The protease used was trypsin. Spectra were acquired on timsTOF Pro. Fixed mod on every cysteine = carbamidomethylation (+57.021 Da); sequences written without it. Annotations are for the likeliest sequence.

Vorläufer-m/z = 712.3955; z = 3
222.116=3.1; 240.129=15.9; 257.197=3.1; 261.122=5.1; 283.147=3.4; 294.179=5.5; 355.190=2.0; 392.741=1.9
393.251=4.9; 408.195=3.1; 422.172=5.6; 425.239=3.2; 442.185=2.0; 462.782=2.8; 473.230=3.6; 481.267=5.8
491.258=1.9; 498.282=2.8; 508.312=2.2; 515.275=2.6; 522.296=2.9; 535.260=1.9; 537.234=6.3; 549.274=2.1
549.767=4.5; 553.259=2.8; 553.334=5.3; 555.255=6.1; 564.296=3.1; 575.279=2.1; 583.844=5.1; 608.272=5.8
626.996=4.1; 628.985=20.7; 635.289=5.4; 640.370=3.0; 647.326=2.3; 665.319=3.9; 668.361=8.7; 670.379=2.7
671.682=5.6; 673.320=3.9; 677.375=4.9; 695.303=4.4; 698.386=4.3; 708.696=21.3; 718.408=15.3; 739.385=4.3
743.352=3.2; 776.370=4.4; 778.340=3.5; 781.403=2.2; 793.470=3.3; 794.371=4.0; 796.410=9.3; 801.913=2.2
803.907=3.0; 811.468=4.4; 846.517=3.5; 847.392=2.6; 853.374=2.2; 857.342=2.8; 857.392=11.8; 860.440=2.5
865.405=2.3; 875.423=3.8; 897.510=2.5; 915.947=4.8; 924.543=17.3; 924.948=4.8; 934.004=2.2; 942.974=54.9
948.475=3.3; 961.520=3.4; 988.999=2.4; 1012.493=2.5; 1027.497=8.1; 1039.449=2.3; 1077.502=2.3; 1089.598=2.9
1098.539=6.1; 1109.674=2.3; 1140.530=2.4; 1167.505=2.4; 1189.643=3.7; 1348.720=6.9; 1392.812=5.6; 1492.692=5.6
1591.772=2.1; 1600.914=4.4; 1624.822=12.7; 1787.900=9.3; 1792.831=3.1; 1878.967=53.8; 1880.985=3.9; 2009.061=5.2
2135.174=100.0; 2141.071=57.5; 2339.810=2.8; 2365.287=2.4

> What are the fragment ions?
422.172 = y3; 535.260 = y4; 743.352 = y6; 857.392 = y7; 1027.497 = y9; 1098.539 = y10; 549.767 = y10++; 1878.967 = y17; 626.996 = y17+++; 257.197 = b2; 698.386 = b6; 811.468 = b7; 924.543 = b8; 462.782 = b8++; 1392.812 = b13; 1600.914 = b15; 793.470 = b7-H2O; 2135.174 = parent

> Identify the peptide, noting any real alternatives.
KKPETNLLIAGINAHICDK
Estimated probability: 99%
Close rivals: n/a